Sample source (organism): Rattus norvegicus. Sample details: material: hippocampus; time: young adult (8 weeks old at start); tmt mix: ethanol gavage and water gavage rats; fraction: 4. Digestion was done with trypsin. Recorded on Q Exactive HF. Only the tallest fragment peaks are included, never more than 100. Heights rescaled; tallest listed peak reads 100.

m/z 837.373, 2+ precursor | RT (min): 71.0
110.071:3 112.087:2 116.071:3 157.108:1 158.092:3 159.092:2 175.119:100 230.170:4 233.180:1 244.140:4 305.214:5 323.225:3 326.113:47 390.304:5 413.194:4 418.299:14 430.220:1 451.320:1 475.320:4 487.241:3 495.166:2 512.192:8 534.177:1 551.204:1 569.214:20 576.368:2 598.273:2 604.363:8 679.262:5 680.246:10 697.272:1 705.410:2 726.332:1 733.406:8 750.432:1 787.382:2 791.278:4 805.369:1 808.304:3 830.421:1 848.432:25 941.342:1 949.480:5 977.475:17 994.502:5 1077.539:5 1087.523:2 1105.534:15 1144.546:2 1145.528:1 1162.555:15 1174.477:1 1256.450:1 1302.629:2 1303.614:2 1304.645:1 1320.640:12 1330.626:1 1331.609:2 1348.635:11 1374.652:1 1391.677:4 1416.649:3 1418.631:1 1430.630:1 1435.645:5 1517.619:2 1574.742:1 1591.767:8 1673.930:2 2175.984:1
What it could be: {"[TMTpro]-LGEEDEQGWC[Trioxidation]R": "good, 90%"}
Molecular formula: C62[13C]7H105N17[15N]2O27S
Theoretical neutral mass: 1672.7324 Da
Share of listed intensity explained: 81%
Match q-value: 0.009
From protein: Protein kinase C and casein kinase substrate in neurons protein 1 (Pacsin1, Q9Z0W5)
Position in protein: 412-422
Stretches of unproven order: none
Fragment assignments:
mz,ion
112.087,immonium R-NH3
157.108,y1-H2O
158.092,y1-NH3
159.092,immonium W
175.119,y1
305.214,intact tag
326.113,y2
390.304,a1
418.299,b1
475.320,b2
495.166,y3-NH3
512.192,y3
551.204,y4-H2O
569.214,y4
576.368,a3
604.363,b3
680.246,y5-NH3
697.272,y5
705.410,a4
733.406,b4
808.304,y6-H2O
830.421,b5-H2O
848.432,b5
941.342,y7
949.480,a6
977.475,b6
1077.539,a7
1087.523,b7-H2O
1105.534,b7
1144.546,b8-H2O
1145.528,b8-NH3
1162.555,b8
1256.450,y10
1320.640,a9
1330.626,b9-H2O
1331.609,b9-NH3
1348.635,b9